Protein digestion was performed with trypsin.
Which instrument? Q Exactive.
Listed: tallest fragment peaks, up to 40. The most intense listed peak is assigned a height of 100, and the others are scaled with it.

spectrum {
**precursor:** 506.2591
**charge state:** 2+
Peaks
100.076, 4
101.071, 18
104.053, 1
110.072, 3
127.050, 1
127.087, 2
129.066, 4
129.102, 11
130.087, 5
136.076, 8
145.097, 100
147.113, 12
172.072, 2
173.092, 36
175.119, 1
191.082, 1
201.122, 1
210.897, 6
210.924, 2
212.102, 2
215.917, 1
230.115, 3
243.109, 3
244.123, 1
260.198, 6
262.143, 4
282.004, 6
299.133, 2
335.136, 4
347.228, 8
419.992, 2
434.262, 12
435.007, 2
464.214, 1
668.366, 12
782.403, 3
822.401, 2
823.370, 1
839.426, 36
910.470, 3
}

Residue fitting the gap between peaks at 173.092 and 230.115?
It works out to 57.023, which fits glycine (G) (residue mass 57.021).

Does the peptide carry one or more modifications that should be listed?
No, none.

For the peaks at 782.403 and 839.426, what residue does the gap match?
The step is 57.023; glycine (G) has residue mass 57.021 and matches it.

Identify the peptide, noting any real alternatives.
TAGNYASSLK
Confidence: very high

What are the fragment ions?
145.097: a2+
839.426: y8+
173.092: b2+
101.071: internal AG-CO
668.366: y6+
434.262: y4+
147.113: y1+
129.102: y1-H2O+
136.076: Y immonium
347.228: y3+
260.198: y2+
130.087: y1-NH3+
129.066: internal AG
335.136: internal GNY
243.109: internal AGN
782.403: y7+
910.470: y9+
230.115: b3+
172.072: internal GN
822.401: y8-NH3+
212.102: b3-H2O+
201.122: internal SL

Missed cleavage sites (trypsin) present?
No, none.

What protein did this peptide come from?
Branched-chain-amino-acid aminotransferase 2 (ilvK, P39576), residues 198 to 207.